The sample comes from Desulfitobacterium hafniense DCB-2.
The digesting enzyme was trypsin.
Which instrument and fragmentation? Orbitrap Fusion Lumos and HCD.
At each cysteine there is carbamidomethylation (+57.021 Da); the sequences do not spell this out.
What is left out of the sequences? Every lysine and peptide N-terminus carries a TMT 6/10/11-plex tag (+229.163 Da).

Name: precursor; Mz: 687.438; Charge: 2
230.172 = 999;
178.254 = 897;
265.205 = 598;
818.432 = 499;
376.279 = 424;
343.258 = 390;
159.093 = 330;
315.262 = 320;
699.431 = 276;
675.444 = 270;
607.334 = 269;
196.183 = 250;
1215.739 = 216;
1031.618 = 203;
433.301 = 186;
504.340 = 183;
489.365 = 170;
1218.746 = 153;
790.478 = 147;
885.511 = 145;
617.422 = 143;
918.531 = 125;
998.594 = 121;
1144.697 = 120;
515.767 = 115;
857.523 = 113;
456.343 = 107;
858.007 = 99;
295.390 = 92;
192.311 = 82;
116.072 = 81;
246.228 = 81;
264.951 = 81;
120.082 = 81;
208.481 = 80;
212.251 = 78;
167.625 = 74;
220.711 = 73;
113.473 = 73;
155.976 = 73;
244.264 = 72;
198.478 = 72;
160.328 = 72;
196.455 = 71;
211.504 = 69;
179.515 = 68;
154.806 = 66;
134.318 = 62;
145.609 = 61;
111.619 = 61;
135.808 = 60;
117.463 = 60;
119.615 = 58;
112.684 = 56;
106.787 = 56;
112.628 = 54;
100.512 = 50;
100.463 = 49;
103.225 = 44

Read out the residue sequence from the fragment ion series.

Charge 2+ and m/z 687.438 put the neutral mass of the precursor at 1372.861 Da.

y fragments, read from the C-terminus, starting with one water and one proton (19.018):
y1 376.279: +357.261 = K(+229.16)
y2 489.365: +113.086 = L/I
y3 675.444: +186.079 = W
y4 790.478: +115.034 = D
y5 918.531: +128.053 = Q
y6 1031.618: +113.087 = L/I
MH+ exceeds the last y ion by 342.25, corresponding to L/I with the terminal +229.16

b ladder as read from the N-terminus, with a proton (1.007) as the base:
b1 343.258: +342.251 = L/I with the terminal +229.16
b2 456.343: +113.085 = L/I
b4 699.431: +243.088 = a gap that may be D + Q, or E + N, or G + W (this step gives no order)
b5 885.511: +186.080 = W
b6 998.594: +113.083 = L/I
Gap between the last b ion and the whole peptide (MH+, less water): 357.26 = K(+229.16)

So the match is ILQDWLK, and its mass works out to 1372.848 Da. The ladders do not distinguish L from I.

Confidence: 0.99
Marked peaks: 159.093 (immonium W); 230.172 (tag ion); 315.262 (a1); 343.258 (b1); 376.279 (y1); 456.343 (b2); 489.365 (y2); 675.444 (y3); 699.431 (b4); 790.478 (y4); 885.511 (b5); 918.531 (y5); 998.594 (b6); 1031.618 (y6)